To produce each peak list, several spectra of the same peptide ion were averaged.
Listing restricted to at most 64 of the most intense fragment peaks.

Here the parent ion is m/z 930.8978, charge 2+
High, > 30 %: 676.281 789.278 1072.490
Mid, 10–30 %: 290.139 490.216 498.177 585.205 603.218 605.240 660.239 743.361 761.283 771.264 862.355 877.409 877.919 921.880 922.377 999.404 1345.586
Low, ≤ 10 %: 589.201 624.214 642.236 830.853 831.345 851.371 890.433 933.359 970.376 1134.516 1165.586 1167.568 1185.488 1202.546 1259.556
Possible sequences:
#1 EAADESGEPLWADAEDR [99%]
Chemical formula: C77H113N21O33 | Bond coverage: 10 of 16 | Stretches of unproven order: E1-A2, A3-E5, P9-L10, A14-E15, D16-R17
Fragment assignments: 290.14 = y2; 490.22 = y4; 498.18 = b5-H2O; 585.21 = b6-H2O; 603.22 = b6; 605.24 = y5; 642.24 = b7-H2O; 660.24 = b7; 676.28 = y6; 761.28 = a8; 771.26 = b8-H2O; 789.28 = b8; 830.85 = y15^2+; 831.35 = y15^2+ M+1; 862.36 = y7; 921.88 = precursor-H2O^2+; 922.38 = precursor-NH3^2+; 999.40 = b10; 1072.49 = y9; 1185.49 = b11; 1345.59 = y12

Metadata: Sample from Zea mays. Peptides were fragmented with CID.